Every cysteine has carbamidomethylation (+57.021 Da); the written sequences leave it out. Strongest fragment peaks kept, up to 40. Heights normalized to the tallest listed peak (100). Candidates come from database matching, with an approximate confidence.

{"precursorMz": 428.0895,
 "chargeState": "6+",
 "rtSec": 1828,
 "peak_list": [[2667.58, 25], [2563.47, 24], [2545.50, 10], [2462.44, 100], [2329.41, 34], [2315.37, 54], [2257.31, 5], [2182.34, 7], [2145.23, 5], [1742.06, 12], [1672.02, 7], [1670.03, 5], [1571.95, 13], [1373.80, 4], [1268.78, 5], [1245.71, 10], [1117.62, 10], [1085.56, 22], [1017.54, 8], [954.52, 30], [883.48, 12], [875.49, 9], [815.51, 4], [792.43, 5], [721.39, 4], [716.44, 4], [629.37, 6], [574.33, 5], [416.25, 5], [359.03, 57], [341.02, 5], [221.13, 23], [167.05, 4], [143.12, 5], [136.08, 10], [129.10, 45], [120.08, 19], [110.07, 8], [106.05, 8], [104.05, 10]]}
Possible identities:
#1 TFSRTTKAVVVKKIETRDGKLVS	0.90
Modifications: none | Elemental formula: C113H199N33O34 | Monoisotopic mass: 2562.4857 Da | Precursor error: +3.0 ppm | Neutral mass: 2562.493 Da
Interpreted peaks: 2462.44 (y(22)), 2315.37 (y(21)), 221.13 (a(2)), 120.08 (Imm-F), 1571.95 (y(14)), 1742.06 (y(16)), 1245.71 (y(11)), 1117.62 (y(10)), 875.49 (y(8)), 106.05 (y(1)), 1373.80 (y(12))

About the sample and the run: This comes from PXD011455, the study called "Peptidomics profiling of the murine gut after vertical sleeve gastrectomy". The sample derives from Mus musculus. Experimental condition: extract: 80% acetonitrile supernatant, HLB solid phase extraction, reduced and alkylated peptides. Note that the peptides were measured with no protease digestion. Mass spectrometer used: Q Exactive.